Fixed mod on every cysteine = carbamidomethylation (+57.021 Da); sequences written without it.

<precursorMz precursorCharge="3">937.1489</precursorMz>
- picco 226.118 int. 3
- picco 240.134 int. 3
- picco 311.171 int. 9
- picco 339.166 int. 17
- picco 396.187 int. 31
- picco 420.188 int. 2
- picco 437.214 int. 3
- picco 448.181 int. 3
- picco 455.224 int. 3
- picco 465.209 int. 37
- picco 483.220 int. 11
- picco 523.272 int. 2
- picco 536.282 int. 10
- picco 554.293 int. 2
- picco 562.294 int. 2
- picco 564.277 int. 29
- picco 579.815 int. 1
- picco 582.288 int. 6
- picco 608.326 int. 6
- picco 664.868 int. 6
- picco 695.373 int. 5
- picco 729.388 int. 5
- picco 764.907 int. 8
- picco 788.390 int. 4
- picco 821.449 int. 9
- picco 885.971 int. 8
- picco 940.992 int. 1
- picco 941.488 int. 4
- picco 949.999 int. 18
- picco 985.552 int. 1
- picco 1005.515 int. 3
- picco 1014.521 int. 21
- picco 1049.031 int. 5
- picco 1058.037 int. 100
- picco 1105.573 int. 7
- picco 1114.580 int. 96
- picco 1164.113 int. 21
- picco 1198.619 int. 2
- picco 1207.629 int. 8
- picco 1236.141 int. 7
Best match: [Gln->pyro-Glu]-QNLGSVLSEQELAELGLTRPETSAQR, almost certain
Elemental formula: C118H197N35O44 | Error: -0.2 ppm | Bonds covered: 17 of 25 | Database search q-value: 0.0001 | Source protein: Sll1835 protein (sll1835, P73111) | Organism: Synechocystis sp. | Stretches of unproven order: Q1-L3, T18-R19, P20-E21, T22-R26
Fragment matches: 311.171 is a3+, 339.166 is b3+, 396.187 is b4+, 455.224 is a5+, 465.209 is b5-H2O+, 483.220 is b5+, 523.272 is y9++, 554.293 is a6+, 562.294 is y5+, 564.277 is b6-H2O+, 579.815 is y10++, 582.288 is b6+, 608.326 is y11++, 664.868 is y12++, 695.373 is b7+, 729.388 is y13++, 764.907 is y14++, 788.390 is y7+, 821.449 is y15++, 885.971 is y16++, 940.992 is y17-H2O++, 941.488 is y17-NH3++, 949.999 is y17++, 1005.515 is y18-H2O++, 1014.521 is y18++, 1049.031 is y19-H2O++, 1058.037 is y19++, 1105.573 is y20-H2O++, 1114.580 is y20++, 1164.113 is y21++, 1198.619 is y11-NH3+, 1207.629 is y22++, 1236.141 is y23++

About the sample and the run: Organism of origin: Synechocystis sp. PCC 6803 substr. GT-I. Conditions of this sample: strain: PCC 6803 substrain GT-I; material: cells; medium: BG-11; setting: turbidostat photobioreactor, artificial day-night light regime, 7% CO2. The peptides come from proteins digested with trypsin. The fragmentation method was HCD, and the measurements were made on Q Exactive HF.